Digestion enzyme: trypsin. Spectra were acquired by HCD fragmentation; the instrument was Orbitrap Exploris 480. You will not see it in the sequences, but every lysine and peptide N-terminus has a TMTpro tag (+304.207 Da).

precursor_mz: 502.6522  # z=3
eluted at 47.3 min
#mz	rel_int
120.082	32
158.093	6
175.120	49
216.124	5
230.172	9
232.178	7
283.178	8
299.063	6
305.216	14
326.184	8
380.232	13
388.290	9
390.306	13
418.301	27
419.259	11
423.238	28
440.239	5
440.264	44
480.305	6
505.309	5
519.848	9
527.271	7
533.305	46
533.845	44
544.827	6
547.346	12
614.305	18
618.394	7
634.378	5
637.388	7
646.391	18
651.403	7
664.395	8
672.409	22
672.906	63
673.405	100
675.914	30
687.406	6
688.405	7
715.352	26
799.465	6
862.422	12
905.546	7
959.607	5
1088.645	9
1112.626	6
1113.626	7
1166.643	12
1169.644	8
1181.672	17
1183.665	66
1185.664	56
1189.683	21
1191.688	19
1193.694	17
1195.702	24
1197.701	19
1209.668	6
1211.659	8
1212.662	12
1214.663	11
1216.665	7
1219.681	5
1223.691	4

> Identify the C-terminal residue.
Residue: arginine (R).

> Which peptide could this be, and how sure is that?
- LESKPPAR | almost certain

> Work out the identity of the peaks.
175.120,y1
533.845,b4++
440.264,y4
423.238,y4-NH3
418.301,b1
305.216,whole tag
390.306,a1
547.346,b2
1088.645,y7
326.184,y3-NH3
480.305,y6++
158.093,y1-NH3
544.827,y7++
634.378,b3
959.607,y6